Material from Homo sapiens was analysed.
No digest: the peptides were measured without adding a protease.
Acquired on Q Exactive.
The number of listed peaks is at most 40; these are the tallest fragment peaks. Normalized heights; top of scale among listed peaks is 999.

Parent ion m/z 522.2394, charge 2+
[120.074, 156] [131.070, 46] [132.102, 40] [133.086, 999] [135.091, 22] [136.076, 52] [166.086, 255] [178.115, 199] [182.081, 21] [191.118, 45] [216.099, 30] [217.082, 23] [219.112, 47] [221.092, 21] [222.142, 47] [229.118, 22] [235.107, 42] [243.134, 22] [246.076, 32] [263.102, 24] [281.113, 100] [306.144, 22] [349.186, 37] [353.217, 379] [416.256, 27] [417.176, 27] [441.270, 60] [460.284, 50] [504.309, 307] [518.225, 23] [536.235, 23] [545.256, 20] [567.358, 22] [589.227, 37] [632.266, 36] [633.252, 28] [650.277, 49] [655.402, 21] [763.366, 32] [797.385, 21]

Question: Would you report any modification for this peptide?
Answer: No.

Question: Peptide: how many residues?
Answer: Peptide length = 9 residues.

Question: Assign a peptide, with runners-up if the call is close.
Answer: FASETNLDF (confidence 99%)

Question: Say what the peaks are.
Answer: 166.09 -> y1, 281.11 -> y2, 650.28 -> b6, 219.11 -> b2, 191.12 -> a2, 632.27 -> b6-H2O, 763.37 -> b7, 633.25 -> b6-NH3, 417.18 -> b4-H2O, 263.10 -> y2-H2O, 536.24 -> b5, 518.23 -> b5-H2O, 306.14 -> b3

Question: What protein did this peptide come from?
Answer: Nuclear pore complex protein Nup205 (NUP205, Q92621), residues 1940 to 1948.

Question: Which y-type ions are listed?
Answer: y1 and y2.